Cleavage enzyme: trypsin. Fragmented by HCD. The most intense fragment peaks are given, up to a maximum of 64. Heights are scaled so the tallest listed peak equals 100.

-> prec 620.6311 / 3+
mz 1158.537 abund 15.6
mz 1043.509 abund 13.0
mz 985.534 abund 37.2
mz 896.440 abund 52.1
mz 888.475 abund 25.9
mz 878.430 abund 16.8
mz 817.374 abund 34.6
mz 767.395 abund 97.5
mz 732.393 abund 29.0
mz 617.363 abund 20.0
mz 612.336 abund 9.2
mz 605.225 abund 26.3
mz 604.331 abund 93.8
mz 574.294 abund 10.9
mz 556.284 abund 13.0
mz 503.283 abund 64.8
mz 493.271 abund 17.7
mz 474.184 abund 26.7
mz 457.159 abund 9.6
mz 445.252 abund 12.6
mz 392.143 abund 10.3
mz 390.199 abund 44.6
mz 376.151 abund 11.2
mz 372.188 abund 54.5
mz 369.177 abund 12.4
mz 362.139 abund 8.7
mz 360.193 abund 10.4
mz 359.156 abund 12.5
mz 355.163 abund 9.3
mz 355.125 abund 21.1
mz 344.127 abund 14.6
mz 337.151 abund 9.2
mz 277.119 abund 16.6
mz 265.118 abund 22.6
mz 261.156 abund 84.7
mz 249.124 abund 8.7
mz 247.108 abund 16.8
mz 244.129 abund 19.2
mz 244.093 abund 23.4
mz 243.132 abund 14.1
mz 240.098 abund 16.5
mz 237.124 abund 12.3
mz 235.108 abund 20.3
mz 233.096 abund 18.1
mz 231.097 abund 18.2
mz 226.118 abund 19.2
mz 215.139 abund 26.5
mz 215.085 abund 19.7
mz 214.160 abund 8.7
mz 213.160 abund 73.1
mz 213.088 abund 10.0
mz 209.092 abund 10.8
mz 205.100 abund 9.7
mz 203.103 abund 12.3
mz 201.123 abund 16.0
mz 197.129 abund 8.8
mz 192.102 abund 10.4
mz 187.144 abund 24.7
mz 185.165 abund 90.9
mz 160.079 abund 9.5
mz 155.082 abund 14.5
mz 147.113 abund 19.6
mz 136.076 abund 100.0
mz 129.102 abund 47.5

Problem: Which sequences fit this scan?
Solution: VLMTEQDFEYTLENK, probability 0.99

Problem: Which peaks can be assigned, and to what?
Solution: 147.113 = y1; 261.156 = y2; 390.199 = y3; 503.283 = y4; 604.331 = y5; 767.395 = y6; 896.440 = y7; 1043.509 = y8; 1158.537 = y9; 213.160 = b2; 445.252 = b4; 574.294 = b5; 817.374 = b7; 129.102 = y1-H2O; 244.129 = y2-NH3; 372.188 = y3-H2O; 878.430 = y7-H2O; 556.284 = b5-H2O; 185.165 = a2; 187.144 = TL-CO internal; 197.129 = TL-H2O internal; 203.103 = TE-CO internal; 205.100 = MT-CO internal; 213.088 = TE-H2O internal; 215.085 = MT-H2O internal; 215.139 = TL internal; 231.097 = TE internal; 233.096 = MT internal; 237.124 = YT-CO internal; 244.093 = QD internal; 247.108 = YT-H2O internal; 249.124 = FE-CO internal; 265.118 = YT internal; 277.119 = FE internal; 344.127 = MTE-H2O internal; 359.156 = TEQ internal; 362.139 = MTE internal; 392.143 = DFE internal; 474.184 = TEQD internal; 136.076 = immonium Y

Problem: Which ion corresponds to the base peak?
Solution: At m/z 136.076: immonium Y, corresponding to the immonium ion of tyrosine.